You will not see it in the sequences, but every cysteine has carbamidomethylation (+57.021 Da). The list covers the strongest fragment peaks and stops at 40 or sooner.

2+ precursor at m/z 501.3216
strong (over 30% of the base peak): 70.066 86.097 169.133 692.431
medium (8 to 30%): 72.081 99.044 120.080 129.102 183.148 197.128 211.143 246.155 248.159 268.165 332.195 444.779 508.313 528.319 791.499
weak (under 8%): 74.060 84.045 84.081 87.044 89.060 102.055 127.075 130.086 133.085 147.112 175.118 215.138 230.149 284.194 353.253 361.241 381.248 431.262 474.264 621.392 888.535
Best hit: IPVALFITK
Confidence in the match: 99%
Formula: C50H84N10O11
Share of listed intensity explained: 87%
Cleavages seen: 8 of 8
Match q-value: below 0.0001
Source protein: Sulfopyruvate decarboxylase, alpha subunit (comD, A0A0K2G8W0)
Residues: 149-157
Organism: Nitrospira moscoviensis
Neutral mass: 1000.629 Da
Peaks accounted for: 70.066: imm(P); 72.081: imm(V); 74.060: imm(T); 84.081: imm(K-NH3); 86.097: imm(L/I); 120.080: imm(F); 129.102: y1-H2O; 130.086: y1-NH3; 147.112: y1; 169.133: PV-CO internal; 183.148: a2; 197.128: PV internal; 211.143: b2; 215.138: IT internal; 230.149: y2-H2O; 248.159: y2; 268.165: PVA internal; 284.194: VAL internal; 332.195: ALF internal; 353.253: a4; 361.241: y3; 381.248: b4; 431.262: VALF internal; 444.779: y8^2+; 508.313: y4; 528.319: PVALF internal; 621.392: y5; 692.431: y6; 791.499: y7

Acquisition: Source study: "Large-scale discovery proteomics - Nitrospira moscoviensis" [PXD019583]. Organism: Nitrospira moscoviensis. Recorded for this sample: run type: fraction series; strain: M-1; genome: NZ_CP011801.1; material: cells; medium: NOB mineral salts medium with nitrite; setting: membrane bioreactor, steady state; extract: soluble protein fraction, high pH reversed-phase fractionated; fraction: high pH fraction 8. Proteolytic enzyme: trypsin. The measurements were made on Q Exactive.